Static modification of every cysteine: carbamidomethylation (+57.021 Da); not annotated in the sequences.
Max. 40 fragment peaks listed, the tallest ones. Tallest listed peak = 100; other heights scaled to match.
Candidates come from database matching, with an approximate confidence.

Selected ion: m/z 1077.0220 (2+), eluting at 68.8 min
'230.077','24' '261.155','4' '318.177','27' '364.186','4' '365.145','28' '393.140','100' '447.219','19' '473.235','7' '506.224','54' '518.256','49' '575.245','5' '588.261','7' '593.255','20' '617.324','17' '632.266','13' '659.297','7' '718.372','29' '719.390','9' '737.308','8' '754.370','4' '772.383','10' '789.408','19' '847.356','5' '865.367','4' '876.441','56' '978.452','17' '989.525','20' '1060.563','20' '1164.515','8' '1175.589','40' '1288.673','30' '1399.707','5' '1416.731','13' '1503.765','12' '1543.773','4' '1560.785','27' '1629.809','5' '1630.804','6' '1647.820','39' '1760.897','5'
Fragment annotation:
m/z 261.155: y2
m/z 318.177: y3
m/z 447.219: y4
m/z 518.256: y5
m/z 617.324: y6
m/z 718.372: y7
m/z 789.408: y8
m/z 876.441: y9
m/z 989.525: y10
m/z 1060.563: y11
m/z 1175.589: y12
m/z 1288.673: y13
m/z 1416.731: y14
m/z 1503.765: y15
m/z 1560.785: y16
m/z 1647.820: y17
m/z 1760.897: y18
m/z 230.077: b2
m/z 393.140: b3
m/z 506.224: b4
m/z 593.255: b5
m/z 737.308: b7
m/z 865.367: b8
m/z 978.452: b9
m/z 1164.515: b11
m/z 772.383: y8-NH3
m/z 1399.707: y14-NH3
m/z 1629.809: y17-H2O
m/z 575.245: b5-H2O
m/z 632.266: b6-H2O
m/z 847.356: b8-H2O
m/z 365.145: a3
m/z 364.186: internal YLS
m/z 1630.804: y17-H2O iso1
Putative peptide: [Carbamyl]-GEYLSGSQLDALSATVAEGNK [very likely]
Theoretical neutral mass: 2152.0284 Da | Mass error: +0.5 ppm | Explained intensity: 95% | Bonds covered: 18 of 20 | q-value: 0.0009 | Precursor neutral mass: 2152.029 Da | Residues the ladder does not order: G1-E2, N20-K21

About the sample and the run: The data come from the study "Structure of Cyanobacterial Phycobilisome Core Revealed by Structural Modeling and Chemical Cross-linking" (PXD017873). Sample: Synechocystis sp. PCC 6803 substr. GT-S. Experimental condition: treatment: BS3 chemical cross-linking. Digestion of the proteins employed trypsin. Spectra were acquired on Q Exactive HF.